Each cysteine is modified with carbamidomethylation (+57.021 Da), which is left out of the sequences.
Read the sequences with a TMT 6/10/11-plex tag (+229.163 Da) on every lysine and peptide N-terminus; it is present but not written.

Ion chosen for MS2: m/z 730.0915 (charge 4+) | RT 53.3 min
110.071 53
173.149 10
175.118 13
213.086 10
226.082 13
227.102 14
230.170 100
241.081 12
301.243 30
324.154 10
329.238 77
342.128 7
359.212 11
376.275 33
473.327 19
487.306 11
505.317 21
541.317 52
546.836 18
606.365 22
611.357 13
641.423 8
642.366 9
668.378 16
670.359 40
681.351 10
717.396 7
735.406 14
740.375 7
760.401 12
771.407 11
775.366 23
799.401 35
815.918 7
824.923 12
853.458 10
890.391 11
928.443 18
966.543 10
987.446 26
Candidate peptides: {"VPDEEENEES[Phospho]DNEKETEK": 0.99}
Modifications: phosphorylation on S10
Molecular formula: C109[13C]12H193N25[15N]3O52P
Share of listed intensity explained: 68%
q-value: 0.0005
Taxon: Homo sapiens
Precursor neutral mass: 2916.337 Da
Order not shown by the fragments: P2-D3, N7-D11
Assignments: 213.086 is PD internal, 230.170 is cleaved tag, 301.243 is a1+, 329.238 is b1+, 342.128 is PDE internal, 376.275 is y1+, 487.306 is y2-H2O+, 505.317 is y2+, 541.317 is b3+, 546.836 is y5++, 606.365 is y3+, 611.357 is y6++, 642.366 is a4+, 668.378 is y7++, 670.359 is b4+, 717.396 is y4-H2O+, 735.406 is y4+, 760.401 is y9-H3PO4++, 771.407 is a5+, 799.401 is b5+, 824.923 is y10-H3PO4++, 928.443 is b6+

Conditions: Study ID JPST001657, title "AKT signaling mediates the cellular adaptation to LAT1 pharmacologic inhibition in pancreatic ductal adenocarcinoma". Species of origin: Homo sapiens. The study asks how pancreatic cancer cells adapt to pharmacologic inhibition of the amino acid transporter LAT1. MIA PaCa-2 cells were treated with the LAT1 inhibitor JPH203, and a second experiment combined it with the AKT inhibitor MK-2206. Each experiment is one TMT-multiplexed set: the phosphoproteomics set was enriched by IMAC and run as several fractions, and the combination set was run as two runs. The proteins underwent trypsin digestion. Mass spectrometer used: Q Exactive.